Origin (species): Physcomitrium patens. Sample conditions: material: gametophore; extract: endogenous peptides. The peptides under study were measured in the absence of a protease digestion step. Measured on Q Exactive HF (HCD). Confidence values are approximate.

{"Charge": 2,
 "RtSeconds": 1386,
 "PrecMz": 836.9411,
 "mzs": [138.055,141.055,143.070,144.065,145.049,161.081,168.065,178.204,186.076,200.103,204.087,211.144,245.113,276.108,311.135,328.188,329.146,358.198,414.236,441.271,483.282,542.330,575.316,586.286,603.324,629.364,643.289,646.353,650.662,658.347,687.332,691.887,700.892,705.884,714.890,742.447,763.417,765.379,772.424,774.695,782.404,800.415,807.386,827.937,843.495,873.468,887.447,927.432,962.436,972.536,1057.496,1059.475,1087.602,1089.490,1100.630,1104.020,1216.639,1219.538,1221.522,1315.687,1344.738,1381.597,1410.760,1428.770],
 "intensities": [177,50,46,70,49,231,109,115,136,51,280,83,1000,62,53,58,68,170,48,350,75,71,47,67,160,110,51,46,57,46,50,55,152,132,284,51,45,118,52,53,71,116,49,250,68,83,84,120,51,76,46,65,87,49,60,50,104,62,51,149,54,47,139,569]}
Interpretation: EAQKETLSKTAQLPE (99%)
Modifications: none | Elemental formula: C71H121N19O27 | Monoisotopic mass: 1671.8679 Da | Explained intensity: 52% | Backbone bonds with an ion: 11 of 14 | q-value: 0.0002 | Precursor neutral mass: 1671.868 Da | Residues the ladder does not order: A2-Q3, T10-Q12
Identified fragments: 245.113: y2, 1428.770: b13, 714.890: b13++, 827.937: precursor-H2O++, 358.198: y3, 1315.687: b12, 1410.760: b13-H2O, 705.884: b13-H2O++, 800.415: b7, 1216.639: y11, 1087.602: y10, 887.447: b8, 873.468: y8, 211.144: int LP, 782.404: b7-H2O, 329.146: b3, 586.286: b5, 1344.738: y12, 311.135: b3-H2O, 772.424: y14++, 200.103: int AQ, 687.332: b6, 414.236: int TAQL, 658.347: y6, 763.417: b14++